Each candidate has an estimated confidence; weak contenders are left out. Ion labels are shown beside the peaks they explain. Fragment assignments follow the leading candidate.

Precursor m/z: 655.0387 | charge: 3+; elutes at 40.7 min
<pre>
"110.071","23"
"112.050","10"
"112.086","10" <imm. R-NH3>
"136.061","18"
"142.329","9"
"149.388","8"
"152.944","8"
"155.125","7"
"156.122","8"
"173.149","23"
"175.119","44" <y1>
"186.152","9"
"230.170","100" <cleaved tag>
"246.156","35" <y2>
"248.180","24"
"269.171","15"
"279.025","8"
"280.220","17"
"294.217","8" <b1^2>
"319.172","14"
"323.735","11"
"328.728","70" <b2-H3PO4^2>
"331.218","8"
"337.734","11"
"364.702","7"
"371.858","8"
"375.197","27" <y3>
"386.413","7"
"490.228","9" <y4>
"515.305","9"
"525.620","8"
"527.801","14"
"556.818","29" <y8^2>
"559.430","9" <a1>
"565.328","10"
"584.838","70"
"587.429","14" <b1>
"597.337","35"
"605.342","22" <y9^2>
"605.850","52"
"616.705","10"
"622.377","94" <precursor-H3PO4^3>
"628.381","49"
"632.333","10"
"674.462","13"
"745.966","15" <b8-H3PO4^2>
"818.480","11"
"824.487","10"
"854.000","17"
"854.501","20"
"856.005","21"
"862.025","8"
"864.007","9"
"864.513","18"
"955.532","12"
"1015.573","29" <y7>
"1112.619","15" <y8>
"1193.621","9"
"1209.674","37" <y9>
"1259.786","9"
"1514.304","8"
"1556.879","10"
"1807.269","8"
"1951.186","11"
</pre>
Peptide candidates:
1) [+229.1629]-K[+229.1629]S[+79.9663]PPPAK[+229.1629]DEAR	very strong, 99%
Modifications: a TMT 6/10/11-plex tag on the N-terminus, a TMT 6/10/11-plex tag on K1, phosphorylation on S2 and a TMT 6/10/11-plex tag on K7 | Calculated mass: 1962.0908 Da | Precursor mass error: +1.8 ppm | Explained intensity: 44% | Bond coverage: 8 of 10 | Protein: NAD-dependent protein deacetylase sirtuin-2 (SIRT2, Q8IXJ6) | Position in protein: 371-381 | Residues the ladder does not order: P5-K7

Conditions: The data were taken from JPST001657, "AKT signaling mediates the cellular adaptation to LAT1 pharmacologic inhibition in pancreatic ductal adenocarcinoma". Species of origin: Homo sapiens. Digested with trypsin. Instrument: Q Exactive.